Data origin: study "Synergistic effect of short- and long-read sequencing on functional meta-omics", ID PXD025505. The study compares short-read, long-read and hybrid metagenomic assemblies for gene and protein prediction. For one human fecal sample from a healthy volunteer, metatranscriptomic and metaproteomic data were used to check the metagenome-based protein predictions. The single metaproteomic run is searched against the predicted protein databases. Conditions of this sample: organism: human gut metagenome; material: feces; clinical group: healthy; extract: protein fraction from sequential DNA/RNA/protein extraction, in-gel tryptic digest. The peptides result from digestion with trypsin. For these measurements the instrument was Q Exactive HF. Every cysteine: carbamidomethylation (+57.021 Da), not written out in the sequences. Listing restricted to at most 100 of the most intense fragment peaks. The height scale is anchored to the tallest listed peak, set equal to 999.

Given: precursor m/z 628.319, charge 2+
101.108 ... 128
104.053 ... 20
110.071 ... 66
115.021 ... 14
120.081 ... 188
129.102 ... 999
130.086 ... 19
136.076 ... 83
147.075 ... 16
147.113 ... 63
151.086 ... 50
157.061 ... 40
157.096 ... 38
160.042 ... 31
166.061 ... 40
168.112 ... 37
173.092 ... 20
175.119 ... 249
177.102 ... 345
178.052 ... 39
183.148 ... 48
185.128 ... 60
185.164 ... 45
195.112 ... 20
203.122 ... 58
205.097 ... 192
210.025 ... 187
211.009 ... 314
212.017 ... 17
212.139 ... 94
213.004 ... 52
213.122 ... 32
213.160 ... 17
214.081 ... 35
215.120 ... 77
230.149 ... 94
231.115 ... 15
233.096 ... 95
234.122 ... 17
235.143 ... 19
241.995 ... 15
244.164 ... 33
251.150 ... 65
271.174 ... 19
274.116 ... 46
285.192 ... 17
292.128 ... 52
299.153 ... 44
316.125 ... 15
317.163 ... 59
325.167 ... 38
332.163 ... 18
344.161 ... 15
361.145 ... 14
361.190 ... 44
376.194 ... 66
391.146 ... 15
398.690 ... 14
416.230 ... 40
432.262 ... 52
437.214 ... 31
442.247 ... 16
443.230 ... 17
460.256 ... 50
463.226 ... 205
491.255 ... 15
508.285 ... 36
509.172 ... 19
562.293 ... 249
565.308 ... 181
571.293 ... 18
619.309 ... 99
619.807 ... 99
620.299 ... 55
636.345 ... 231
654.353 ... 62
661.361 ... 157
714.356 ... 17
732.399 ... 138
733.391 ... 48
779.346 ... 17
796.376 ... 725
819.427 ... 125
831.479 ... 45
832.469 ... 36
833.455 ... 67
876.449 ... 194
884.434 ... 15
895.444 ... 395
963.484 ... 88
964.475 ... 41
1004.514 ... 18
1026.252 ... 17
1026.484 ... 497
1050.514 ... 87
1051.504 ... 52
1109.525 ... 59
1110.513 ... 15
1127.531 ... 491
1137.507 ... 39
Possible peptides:
- KTMVCAGGYIR [99%]
PTMs: only the fixed ones | Chemical formula: C53H90N16O15S2 | Share of listed intensity explained: 42% | Backbone bonds with an ion: 8 of 10 | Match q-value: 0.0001
Annotation:
101.108  a1
104.053  imm M
136.076  imm Y
175.119  y1
203.122  internal-MV-CO
212.139  b2-H2O
213.122  b2-NH3
230.149  b2
231.115  internal-MV
233.096  internal-TM
271.174  y2-NH3
332.163  internal-TMV
344.161  b3-NH3
361.190  b3
391.146  internal-MVC
398.690  y7 2+
432.262  a4
442.247  b4-H2O
443.230  b4-NH3
460.256  b4
491.255  y4-NH3
508.285  y4
565.308  y5
619.309  precursor-H2O 2+
619.807  precursor-NH3 2+
636.345  y6
779.346  y7-NH3
796.376  y7
895.444  y8
1026.484  y9
1109.525  y10-H2O
1110.513  y10-NH3
1127.531  y10